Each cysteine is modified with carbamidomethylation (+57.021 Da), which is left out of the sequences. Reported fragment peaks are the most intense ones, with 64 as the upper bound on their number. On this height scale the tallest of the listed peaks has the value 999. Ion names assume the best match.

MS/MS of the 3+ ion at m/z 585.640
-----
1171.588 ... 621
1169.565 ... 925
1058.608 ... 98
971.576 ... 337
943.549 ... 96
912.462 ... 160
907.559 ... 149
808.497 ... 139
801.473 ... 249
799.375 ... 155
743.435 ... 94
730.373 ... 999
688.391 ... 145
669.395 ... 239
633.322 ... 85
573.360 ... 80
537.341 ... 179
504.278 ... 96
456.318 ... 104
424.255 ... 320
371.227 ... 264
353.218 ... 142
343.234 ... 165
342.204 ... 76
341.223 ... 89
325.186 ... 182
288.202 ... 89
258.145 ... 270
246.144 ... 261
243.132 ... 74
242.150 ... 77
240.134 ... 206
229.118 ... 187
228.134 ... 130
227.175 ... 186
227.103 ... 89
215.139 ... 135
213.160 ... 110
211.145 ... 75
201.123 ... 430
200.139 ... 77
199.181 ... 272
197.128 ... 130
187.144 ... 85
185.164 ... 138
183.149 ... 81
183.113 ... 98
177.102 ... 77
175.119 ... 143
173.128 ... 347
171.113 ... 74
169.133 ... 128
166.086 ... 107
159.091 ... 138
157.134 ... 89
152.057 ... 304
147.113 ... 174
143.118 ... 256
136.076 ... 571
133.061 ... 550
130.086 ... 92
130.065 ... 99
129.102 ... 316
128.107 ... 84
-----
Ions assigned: y1 +R = 175.119, y2 +I = 288.202, y4 +SQ(deam) = 504.278, y5 +E = 633.322, y6 +P = 730.373, b7 = 799.375, b8 +L = 912.462, b2-NH3 = 227.103
Candidates, best first:
#1 DKGFFGFLLPESQ(deam)IR | 0.90
Mods: deamidation on Q13
Calculated mass: 1753.9039 Da
Explained intensity: 14%
Bond coverage: 7 of 14
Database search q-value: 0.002
Residues the ladder does not order: D1-F7, S12-Q13

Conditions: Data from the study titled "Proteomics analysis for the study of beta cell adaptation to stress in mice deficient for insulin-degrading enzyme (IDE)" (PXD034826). Source species: Mus musculus. Conditions of this sample: strain: NOD; material: pancreatic islets. Digestion of the proteins employed trypsin. The instrument was timsTOF. Multiply charged fragments may be listed at their singly charged m/z, since the data were charge-deconvoluted.